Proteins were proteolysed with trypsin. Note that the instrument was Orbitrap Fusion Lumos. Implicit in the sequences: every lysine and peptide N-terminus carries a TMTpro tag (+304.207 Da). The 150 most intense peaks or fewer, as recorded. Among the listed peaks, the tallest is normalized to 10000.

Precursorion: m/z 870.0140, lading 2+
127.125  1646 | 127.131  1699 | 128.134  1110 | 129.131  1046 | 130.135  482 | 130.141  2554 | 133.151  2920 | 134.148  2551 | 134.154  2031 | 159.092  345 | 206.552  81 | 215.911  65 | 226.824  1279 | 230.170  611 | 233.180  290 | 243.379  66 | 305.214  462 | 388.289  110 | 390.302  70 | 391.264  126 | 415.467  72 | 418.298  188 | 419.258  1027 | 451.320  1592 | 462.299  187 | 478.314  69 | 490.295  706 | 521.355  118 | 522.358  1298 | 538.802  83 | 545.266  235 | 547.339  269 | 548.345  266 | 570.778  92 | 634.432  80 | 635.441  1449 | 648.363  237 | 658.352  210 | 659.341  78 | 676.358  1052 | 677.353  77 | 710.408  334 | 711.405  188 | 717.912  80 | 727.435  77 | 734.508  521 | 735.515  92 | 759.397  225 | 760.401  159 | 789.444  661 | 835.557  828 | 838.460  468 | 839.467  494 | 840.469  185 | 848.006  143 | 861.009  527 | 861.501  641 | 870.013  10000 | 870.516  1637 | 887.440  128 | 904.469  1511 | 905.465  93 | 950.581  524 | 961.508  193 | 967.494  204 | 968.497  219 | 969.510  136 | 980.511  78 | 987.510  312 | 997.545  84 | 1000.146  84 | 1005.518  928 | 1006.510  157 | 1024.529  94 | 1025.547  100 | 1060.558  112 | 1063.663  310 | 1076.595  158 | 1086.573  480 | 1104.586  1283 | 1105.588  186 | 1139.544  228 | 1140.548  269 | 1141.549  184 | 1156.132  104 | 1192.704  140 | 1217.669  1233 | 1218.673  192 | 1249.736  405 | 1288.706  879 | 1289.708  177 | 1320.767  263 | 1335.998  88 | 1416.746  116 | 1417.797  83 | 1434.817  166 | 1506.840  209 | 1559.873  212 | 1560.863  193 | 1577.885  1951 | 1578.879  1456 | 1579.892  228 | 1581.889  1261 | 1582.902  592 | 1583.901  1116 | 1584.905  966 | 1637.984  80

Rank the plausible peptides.
1. NAGELDTVLAK: 99%

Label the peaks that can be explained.
127.125 is tag reporter, 127.131 is tag reporter, 128.134 is tag reporter, 129.131 is tag reporter, 130.135 is tag reporter, 130.141 is tag reporter, 133.151 is tag reporter, 134.148 is tag reporter, 134.154 is tag reporter, 305.214 is tag ion, 391.264 is a1, 419.258 is b1, 451.320 is y1, 462.299 is a2, 490.295 is b2, 522.358 is y2, 635.441 is y3, 648.363 is a4, 658.352 is b4-H2O, 676.358 is b4, 734.508 is y4, 735.515 is y4 isotope, 789.444 is b5, 835.557 is y5, 861.009 is prec-H2O²⁺, 861.501 is prec-NH3²⁺, 870.013 is prec²⁺, 870.516 is prec²⁺ isotope, 887.440 is b6-NH3, 904.469 is b6, 905.465 is b6 isotope, 950.581 is y6, 987.510 is b7-H2O, 1005.518 is b7, 1063.663 is y7, 1076.595 is a8, 1086.573 is b8-H2O, 1104.586 is b8, 1105.588 is b8 isotope, 1192.704 is y8, 1217.669 is b9, 1218.673 is b9 isotope, 1249.736 is y9, 1288.706 is b10, 1289.708 is b10 isotope, 1320.767 is y10

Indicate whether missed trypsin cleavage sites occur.
No site was missed.

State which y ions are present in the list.
y1, y2, y3, y4, y5, y6, y7, y8, y9 and y10.